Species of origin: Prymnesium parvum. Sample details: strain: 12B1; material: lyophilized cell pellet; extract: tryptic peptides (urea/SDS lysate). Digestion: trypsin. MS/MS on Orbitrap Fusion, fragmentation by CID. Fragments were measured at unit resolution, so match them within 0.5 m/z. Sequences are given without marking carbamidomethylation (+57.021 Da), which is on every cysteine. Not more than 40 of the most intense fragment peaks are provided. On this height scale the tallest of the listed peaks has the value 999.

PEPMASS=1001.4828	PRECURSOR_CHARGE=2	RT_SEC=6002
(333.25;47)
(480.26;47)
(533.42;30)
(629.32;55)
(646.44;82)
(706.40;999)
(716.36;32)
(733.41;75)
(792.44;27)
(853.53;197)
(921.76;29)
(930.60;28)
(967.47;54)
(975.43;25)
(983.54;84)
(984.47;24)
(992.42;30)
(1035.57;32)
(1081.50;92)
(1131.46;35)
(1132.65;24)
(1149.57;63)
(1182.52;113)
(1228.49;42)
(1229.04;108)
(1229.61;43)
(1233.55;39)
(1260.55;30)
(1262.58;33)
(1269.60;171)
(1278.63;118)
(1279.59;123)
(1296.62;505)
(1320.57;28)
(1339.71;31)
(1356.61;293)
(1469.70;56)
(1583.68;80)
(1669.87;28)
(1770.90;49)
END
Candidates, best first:
1. AAYINLSSTNNFPEFTGR 99%
Formula: C89H132N24O29
Monoisotopic mass: 2000.9592 Da
Intensity explained: 87%
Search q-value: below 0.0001
Protein: Glutamate synthase (AB1Y20_009797, A0AB34K6B4)
Species: Prymnesium parvum
Measured neutral mass: 2000.951 Da
Annotated peaks: 333.25 is y3; 480.26 is y4; 533.42 is b5; 629.32 is b6-NH3; 646.44 is b6; 706.40 is y6; 716.36 is b7-NH3; 733.41 is b7; 853.53 is y7; 930.60 is y16^2; 967.47 is y8; 992.42 is parent-H2O^2; 1035.57 is b10; 1081.50 is y9; 1131.46 is b11-H2O; 1149.57 is b11; 1182.52 is y10; 1269.60 is y11; 1278.63 is b12-H2O; 1279.59 is b12-NH3; 1296.62 is b12; 1339.71 is y12-NH3; 1356.61 is y12; 1469.70 is y13; 1583.68 is y14; 1669.87 is b15; 1770.90 is b16